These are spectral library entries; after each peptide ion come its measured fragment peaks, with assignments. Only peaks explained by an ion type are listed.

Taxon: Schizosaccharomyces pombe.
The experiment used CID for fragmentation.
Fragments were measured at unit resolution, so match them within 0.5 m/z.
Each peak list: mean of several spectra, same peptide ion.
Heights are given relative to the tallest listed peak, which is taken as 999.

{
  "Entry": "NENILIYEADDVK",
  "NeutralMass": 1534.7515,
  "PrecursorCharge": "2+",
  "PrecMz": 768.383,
  "msms": [[358.30, 88, "b3"], [471.30, 218, "b4"], [476.30, 112, "y4"], [547.30, 116, "y5"], [567.30, 103, "b5-NH3"], [584.40, 147, "b5"], [676.40, 269, "y6"], [680.40, 232, "b6-NH3"], [697.40, 388, "b6"], [759.20, 369, "precursor-H2O++"], [839.40, 999, "y7"], [840.50, 84, "y7 isotope"], [843.50, 117, "b7-NH3"], [860.50, 94, "b7"], [952.40, 503, "y8"], [1060.40, 84, "b9"], [1065.50, 843, "y9"], [1066.60, 113, "y9 isotope"], [1178.60, 98, "y10"], [1290.50, 77, "b11"], [1292.60, 149, "y11"], [1389.60, 128, "b12"]]
}
Estimated confidence: 0.99